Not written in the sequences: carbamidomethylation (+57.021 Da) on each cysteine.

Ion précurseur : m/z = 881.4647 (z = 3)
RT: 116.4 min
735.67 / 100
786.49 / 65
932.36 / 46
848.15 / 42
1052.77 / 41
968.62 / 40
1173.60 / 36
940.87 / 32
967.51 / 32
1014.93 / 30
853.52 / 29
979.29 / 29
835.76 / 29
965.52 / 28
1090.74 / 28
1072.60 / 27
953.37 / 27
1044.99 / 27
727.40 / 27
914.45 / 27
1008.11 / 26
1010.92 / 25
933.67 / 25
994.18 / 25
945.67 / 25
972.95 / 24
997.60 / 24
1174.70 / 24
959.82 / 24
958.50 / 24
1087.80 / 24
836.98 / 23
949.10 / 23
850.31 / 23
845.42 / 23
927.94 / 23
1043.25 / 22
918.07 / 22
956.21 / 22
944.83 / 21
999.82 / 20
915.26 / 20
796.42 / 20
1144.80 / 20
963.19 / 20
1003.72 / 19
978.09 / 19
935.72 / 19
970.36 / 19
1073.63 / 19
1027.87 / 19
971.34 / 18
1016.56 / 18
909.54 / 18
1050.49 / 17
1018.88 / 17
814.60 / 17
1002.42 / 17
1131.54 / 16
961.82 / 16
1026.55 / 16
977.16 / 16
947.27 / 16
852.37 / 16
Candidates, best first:
1) DIGIKGLVLYTPNQYVEQAALEAH, probability 0.90
PTMs: none; Chemical formula: C120H188N30O37; Monoisotopic mass: 2641.3752 Da; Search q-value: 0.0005; Taxon: Schizosaccharomyces pombe; Stretches of unproven order: D1-V8, P12-Y15, V16-Q18, L21-H24
Annotated peaks:
967.51	y9
735.67	y13(2+)
796.42	b8
909.54	b9
1072.60	b10
1173.60	b11
1016.56	b18(2+)
1087.80	b20(2+)
1073.63	b10+i
1174.70	b11+i

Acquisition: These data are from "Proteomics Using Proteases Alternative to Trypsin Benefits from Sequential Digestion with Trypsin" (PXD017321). Source organism: Schizosaccharomyces pombe OY26. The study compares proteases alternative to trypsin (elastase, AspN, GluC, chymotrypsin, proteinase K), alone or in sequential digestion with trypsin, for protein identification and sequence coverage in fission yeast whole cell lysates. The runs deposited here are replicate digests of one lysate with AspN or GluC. Recorded for this sample: strain: oy26; material: whole cell lysate; extract: in-gel digest with AspN. Peptides were produced with Asp-N as the protease. Run on LTQ Orbitrap Elite, fragmented with CID. Fragment masses are of low resolution, good to about 0.5 m/z.